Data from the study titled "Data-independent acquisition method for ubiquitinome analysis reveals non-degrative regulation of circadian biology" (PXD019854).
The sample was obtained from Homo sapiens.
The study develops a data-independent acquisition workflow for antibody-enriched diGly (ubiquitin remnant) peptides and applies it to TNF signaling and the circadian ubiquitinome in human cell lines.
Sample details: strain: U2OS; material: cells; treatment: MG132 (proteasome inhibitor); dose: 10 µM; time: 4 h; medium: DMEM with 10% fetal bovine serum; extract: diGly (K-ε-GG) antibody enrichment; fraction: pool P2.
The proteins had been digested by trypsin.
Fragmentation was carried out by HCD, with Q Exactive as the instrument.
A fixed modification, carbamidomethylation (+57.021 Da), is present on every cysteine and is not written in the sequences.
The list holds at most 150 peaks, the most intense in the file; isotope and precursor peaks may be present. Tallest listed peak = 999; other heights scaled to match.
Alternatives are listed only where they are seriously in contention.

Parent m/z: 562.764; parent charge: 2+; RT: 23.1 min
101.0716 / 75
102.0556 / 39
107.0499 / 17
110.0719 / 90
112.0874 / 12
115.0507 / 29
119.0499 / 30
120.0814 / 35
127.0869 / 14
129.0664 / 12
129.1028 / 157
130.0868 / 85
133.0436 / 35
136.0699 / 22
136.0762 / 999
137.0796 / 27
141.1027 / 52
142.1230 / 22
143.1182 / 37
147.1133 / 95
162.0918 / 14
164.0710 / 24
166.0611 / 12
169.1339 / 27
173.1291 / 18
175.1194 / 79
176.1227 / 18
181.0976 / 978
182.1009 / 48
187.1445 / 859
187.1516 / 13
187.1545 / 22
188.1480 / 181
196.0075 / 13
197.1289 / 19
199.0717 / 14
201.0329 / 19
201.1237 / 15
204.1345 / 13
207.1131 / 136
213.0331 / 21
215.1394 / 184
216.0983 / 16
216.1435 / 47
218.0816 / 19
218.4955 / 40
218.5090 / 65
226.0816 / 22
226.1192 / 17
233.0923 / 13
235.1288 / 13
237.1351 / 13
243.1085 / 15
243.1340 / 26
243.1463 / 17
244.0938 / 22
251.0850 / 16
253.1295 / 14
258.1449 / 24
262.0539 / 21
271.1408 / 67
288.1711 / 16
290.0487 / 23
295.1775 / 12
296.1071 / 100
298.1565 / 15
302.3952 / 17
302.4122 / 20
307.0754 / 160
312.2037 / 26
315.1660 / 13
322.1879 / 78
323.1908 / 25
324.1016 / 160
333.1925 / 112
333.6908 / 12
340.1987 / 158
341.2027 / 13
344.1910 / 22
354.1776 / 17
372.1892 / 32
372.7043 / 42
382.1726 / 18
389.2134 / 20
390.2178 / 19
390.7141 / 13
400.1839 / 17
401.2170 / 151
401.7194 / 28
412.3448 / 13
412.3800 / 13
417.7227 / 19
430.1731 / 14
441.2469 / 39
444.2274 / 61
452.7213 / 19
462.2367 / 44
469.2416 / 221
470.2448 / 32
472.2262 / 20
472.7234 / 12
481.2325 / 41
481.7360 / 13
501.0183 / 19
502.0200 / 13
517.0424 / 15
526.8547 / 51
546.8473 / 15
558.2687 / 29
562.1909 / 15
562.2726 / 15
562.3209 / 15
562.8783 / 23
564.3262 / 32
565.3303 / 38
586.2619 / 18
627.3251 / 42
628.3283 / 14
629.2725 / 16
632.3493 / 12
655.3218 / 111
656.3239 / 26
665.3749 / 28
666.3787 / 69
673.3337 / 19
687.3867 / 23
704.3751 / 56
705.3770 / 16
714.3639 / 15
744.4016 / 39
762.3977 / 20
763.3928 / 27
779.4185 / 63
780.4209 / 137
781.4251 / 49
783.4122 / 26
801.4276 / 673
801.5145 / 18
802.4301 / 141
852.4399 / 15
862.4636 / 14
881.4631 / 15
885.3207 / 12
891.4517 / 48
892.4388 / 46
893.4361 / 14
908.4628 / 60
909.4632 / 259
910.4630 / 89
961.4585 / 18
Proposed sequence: YCPK(gg)EWK
P(correct): 99%
Next best: n/a
Intensity explained: 37%
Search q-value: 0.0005
Source protein: FERM domain-containing protein 6 (FRMD6, Q96NE9)
Position in protein: 79-85
Taxon: Homo sapiens
Marked peaks:
* 102.0556 = immonium E
* 129.1028 = y1-H2O
* 130.0868 = y1-NH3
* 133.0436 = immonium C(cam)
* 136.0762 = immonium Y
* 137.0796 = immonium Y M+1
* 147.1133 = y1
* 296.1071 = a2
* 324.1016 = b2
* 333.1925 = y2
* 401.2170 = y5 2+
* 401.7194 = y5 2+ M+1
* 444.2274 = y3-H2O
* 462.2367 = y3
* 469.2416 = internal PK(gg)E
* 470.2448 = internal PK(gg)E M+1
* 472.2262 = y6-H2O 2+
* 472.7234 = y6-H2O 2+ M+1
* 481.2325 = y6 2+
* 481.7360 = y6 2+ M+1
* 558.2687 = internal K(gg)EW
* 629.2725 = internal CPK(gg)E
* 655.3218 = internal PK(gg)EW
* 656.3239 = internal PK(gg)EW M+1
* 704.3751 = y4
* 705.3770 = y4 M+1
* 783.4122 = y5-H2O
* 801.4276 = y5
* 802.4301 = y5 M+1
* 961.4585 = y6